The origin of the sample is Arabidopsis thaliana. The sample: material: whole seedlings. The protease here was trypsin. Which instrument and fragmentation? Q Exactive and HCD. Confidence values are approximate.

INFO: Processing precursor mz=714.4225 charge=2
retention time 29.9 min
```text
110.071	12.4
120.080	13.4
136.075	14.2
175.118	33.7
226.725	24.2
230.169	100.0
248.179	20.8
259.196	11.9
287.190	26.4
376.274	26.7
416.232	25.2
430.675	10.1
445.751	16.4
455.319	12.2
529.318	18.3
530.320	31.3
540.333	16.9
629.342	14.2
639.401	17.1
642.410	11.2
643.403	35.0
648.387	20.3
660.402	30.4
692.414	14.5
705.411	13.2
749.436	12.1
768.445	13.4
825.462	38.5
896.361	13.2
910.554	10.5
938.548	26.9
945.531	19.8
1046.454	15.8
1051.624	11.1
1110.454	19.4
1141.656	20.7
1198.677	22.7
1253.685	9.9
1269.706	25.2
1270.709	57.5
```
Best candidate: [TMT6plex]-GPVGVEGLLTTR
Probability: 0.99
Mods: a TMT 6/10/11-plex tag on the N-terminus; Chemical formula: C60[13C]4H111N16[15N]O19; Calculated mass: 1426.8347 Da; Mass error: -3.0 ppm; Matched intensity: 45%; Observed mass: 1426.830 Da; Stretches of unproven order: P2-V3
Ion assignments: 175.118 = y(1), 230.169 = cleaved tag, 259.196 = a(1), 287.190 = b(1), 455.319 = a(3), 540.333 = b(4), 639.401 = b(5), 660.402 = y(6), 705.411 = parent-H2O 2+, 768.445 = b(6), 825.462 = b(7), 910.554 = a(8), 938.548 = b(8), 945.531 = y(9), 1051.624 = b(9), 1141.656 = y(11)